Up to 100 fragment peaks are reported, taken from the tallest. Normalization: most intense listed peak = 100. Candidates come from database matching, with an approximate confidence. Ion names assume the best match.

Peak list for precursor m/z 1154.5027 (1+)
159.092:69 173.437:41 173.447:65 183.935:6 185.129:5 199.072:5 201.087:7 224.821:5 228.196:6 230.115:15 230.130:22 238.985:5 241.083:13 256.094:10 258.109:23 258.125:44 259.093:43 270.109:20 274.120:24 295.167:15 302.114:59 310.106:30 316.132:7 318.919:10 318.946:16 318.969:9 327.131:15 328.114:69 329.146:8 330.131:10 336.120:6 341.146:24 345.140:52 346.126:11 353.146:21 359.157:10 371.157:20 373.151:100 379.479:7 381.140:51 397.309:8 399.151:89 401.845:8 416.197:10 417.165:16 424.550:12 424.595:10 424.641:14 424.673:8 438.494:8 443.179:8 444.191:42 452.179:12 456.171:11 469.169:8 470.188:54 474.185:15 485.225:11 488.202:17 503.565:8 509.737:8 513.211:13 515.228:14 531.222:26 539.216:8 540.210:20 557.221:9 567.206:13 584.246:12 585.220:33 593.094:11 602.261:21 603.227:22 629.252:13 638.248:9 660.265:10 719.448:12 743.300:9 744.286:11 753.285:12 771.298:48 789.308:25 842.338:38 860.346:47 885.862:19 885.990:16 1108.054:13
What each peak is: 295.17 [y2 +LY] | 259.09 [b2 +EE] | 346.13 [b3 +S] | 417.17 [b4 +A] | 488.20 [b5 +A] | 603.23 [b6 +D] | 789.31 [b7 +W] | 860.35 [b8 +A] | 470.19 [b5-H2O] | 585.22 [b6-H2O] | 771.30 [b7-H2O] | 842.34 [b8-H2O] | 230.12 [internal SAA] | 258.11 [internal AAD] | 345.14 [internal SAAD] | 359.16 [internal ESAA] | 373.15 [internal ADW] | 444.19 [internal AADW] | 159.09 [imm W]
Suggested sequence: EESAADWALY, probability 0.99
Modified residues: none
Theoretical neutral mass: 1153.4928 Da
Matched intensity: 37%
Backbone bonds with an ion: 7 of 9
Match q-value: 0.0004
From protein: Drebrin (DBN1, Q16643)
Position in protein: 23-32
Organism: Homo sapiens
Stretches of unproven order: L9-Y10

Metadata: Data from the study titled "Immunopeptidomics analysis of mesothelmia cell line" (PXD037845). Origin (species): Homo sapiens. Digestion: none; peptides measured without protease treatment. Recorded on Orbitrap Fusion.